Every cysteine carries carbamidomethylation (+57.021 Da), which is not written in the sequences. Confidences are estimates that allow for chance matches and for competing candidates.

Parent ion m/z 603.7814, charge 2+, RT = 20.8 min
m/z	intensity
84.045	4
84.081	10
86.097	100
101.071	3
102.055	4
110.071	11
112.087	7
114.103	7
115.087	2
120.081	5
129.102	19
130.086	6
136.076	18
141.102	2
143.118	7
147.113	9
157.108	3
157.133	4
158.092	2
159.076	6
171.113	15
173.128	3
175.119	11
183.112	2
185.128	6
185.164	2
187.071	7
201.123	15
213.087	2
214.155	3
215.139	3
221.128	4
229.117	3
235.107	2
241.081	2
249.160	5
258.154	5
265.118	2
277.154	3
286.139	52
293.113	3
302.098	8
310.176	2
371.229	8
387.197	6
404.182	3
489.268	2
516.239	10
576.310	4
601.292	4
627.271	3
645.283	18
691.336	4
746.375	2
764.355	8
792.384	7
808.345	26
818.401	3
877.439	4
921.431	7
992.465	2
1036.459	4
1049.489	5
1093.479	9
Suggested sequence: DADLTDTAQTR, probability 0.99
Chemical formula: C47H79N15O22
Precursor error: -3.4 ppm
Matched intensity: 34%
Backbone bonds with an ion: 6 of 10
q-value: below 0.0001
Protein match: GDP-L-fucose synthase (GFUS, Q13630)
Measured neutral mass: 1205.548 Da
Ion assignments:
Q-17 immonium: 84.045
L/I immonium: 86.097
Q immonium: 101.071
R-17 immonium: 112.087
y1-18: 157.108
y1-17: 158.092
a2: 159.076
y1: 175.119
b2: 187.071
y2-18: 258.154
b3: 302.098
y3-17: 387.197
y5: 576.310
y6: 691.336
y7: 792.384

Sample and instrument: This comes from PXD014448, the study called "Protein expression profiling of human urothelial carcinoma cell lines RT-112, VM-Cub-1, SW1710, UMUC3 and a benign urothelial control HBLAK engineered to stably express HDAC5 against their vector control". Origin (species): Homo sapiens. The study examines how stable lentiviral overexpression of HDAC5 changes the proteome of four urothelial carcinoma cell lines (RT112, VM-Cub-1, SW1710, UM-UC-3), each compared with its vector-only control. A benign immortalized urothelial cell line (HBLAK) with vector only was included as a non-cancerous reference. Sample details: strain: UM-UC-3; material: cultured cells; genotype: HDAC5 overexpression (lentiviral); health: urothelial carcinoma; medium: DMEM GlutaMAX with 10% fetal calf serum. Protease used: trypsin. The fragmentation method was HCD, and the measurements were made on Q Exactive.